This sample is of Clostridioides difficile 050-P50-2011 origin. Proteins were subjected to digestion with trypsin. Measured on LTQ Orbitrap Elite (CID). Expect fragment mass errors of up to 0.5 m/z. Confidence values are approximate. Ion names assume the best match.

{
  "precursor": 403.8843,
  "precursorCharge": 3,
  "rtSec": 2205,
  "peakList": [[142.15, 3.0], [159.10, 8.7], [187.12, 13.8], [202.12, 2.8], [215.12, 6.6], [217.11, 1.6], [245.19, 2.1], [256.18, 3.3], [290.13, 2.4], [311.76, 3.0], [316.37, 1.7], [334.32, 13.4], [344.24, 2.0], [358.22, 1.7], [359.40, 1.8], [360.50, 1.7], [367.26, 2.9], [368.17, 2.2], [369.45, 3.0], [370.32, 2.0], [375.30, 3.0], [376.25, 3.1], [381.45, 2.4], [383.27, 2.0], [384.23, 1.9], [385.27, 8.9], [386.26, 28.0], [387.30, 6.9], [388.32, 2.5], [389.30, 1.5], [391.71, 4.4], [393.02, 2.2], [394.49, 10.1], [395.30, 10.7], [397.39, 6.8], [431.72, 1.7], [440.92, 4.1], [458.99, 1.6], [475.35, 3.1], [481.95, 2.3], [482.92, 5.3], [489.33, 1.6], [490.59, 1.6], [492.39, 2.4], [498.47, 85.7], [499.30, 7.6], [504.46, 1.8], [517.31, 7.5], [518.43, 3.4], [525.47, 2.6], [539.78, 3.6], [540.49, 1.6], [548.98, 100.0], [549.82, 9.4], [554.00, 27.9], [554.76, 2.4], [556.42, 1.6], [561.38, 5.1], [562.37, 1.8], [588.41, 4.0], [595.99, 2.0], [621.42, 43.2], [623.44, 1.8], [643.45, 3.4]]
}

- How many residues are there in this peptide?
  The peptide is 10 residues long.

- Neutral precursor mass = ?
  Mass (neutral) 1208.631 Da, computed as (m/z − 1.00728) × 3.

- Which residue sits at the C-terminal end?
  K, lysine.

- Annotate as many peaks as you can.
  187.12 (a2), 215.12 (b2), 311.76 (y5 2+), 376.25 (y6 2+), 475.35 (y4), 498.47 (y8 2+), 548.98 (y9 2+)

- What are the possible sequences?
  ITDEEFSKIK (0.99)

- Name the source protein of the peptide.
  Phosphoribosylformylglycinamidine synthase (purL, A0AAX3H3P0), residues 134 to 143 (shared; other genes: 2).

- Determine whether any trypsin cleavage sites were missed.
  Count: 1. Location: after K8.